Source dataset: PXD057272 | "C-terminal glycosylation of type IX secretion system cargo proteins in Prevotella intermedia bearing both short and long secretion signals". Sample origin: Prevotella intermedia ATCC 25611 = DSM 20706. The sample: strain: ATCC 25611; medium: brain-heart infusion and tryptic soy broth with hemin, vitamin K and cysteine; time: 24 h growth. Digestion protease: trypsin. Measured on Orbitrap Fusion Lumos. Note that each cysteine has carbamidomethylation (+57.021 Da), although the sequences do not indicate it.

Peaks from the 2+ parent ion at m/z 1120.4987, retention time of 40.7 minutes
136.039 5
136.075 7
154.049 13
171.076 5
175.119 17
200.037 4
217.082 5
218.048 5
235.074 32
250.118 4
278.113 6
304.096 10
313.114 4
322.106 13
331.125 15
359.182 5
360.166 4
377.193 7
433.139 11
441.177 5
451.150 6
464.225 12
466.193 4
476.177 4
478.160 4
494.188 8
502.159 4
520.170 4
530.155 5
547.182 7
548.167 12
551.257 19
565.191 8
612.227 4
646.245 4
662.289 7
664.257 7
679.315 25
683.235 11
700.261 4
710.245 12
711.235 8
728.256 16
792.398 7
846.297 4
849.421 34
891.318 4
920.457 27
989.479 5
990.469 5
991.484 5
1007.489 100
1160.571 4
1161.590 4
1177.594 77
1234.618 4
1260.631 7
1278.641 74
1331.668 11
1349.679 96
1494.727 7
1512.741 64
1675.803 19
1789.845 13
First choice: SM(+15.99)SENYYATGLSAGIQSSW(+15.99)R, probability 45%; alternatively SM(+15.99)SENYYATGISAGIQSSW(+15.99)R, probability 45%
Ions assigned (first sequence): {"Imm-Y": 136.075, "b2-CH4SO": 171.076, "y1": 175.119, "internal SE": 217.082, "b2": 235.074, "internal NY-CO": 250.118, "internal NY": 278.113, "b3-H2O": 304.096, "internal SEN-H2O": 313.114, "b3": 322.106, "internal SEN": 331.125, "y2-H2O": 359.182, "y2-NH3": 360.166, "y2": 377.193, "b4-H2O": 433.139, "internal NYY": 441.177, "b4": 451.150, "y3": 464.225, "internal M(+15.99)SEN": 478.160, "internal SENY": 494.188, "b5-H2O": 547.182, "b5-NH3": 548.167, "y4": 551.257, "b5": 565.191, "y5-NH3": 662.289, "b6-CH4SO": 664.257, "y5": 679.315, "a6": 700.261, "b6-H2O": 710.245, "b6-NH3": 711.235, "b6": 728.256, "y6": 792.398, "y7": 849.421, "b7": 891.318, "y8": 920.457, "y9-H2O": 989.479, "y9-NH3": 990.469, "y9": 1007.489, "y11-NH3": 1160.571, "y11": 1177.594, "y12-H2O": 1260.631, "y12": 1278.641, "y13-H2O": 1331.668, "y13": 1349.679, "y14-H2O": 1494.727, "y14": 1512.741, "y15": 1675.803, "y16": 1789.845}